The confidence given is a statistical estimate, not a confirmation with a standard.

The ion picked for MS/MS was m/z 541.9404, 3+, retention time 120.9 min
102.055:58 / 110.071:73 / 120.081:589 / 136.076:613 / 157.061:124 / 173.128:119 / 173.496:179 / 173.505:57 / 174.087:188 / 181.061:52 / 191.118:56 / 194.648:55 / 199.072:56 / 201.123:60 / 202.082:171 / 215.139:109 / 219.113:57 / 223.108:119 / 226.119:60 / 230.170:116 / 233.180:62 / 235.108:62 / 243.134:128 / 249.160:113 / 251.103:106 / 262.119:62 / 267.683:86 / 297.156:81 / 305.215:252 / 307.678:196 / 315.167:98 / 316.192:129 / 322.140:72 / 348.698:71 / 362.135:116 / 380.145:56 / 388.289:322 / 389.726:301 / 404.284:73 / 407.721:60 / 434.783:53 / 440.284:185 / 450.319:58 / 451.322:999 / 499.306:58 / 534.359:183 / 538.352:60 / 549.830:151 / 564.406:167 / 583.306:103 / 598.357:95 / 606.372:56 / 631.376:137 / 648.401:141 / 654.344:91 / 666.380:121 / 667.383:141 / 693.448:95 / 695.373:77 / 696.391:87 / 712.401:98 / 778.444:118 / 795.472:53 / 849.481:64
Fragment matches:
102.055: Imm-E
120.081: Imm-F
136.076: Imm-Y
174.087: a2
202.082: b2
297.156: b3-H2O
305.215: cleaved tag
315.167: b3
322.140: SYA internal
362.135: ESY-H2O internal
380.145: ESY internal
451.322: y1
534.359: y2-CH4SO
598.357: y2
648.401: y3-CH4SO
695.373: y3-NH3
712.401: y3
795.472: y4-CH4SO
Candidate peptides:
  NSLESYAFNM[Oxidation]K[TMTpro] - 99%
Modified residues: oxidation on M10 and a TMTpro tag on K11; Elemental formula: C65[13C]7H111N15[15N]2O23S; Precursor mass error: +3.6 ppm; Intensity explained: 45%; Organism: Mus musculus; Residues the ladder does not order: N1-S2, E4-F8

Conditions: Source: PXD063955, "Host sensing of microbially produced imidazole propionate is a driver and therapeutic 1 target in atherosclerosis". The sample originates from Mus musculus. Cells lysed in 2% SDS/TCEP buffer with protease and phosphatase inhibitors, boiled, clarified; protein digested and analysed by LC-MS/MS on an Orbitrap Fusion, likely isobaric-labelled multiplexes with peptide fractions. Proteins were digested with trypsin. The instrument in this experiment was Orbitrap Fusion; ions were fragmented by HCD.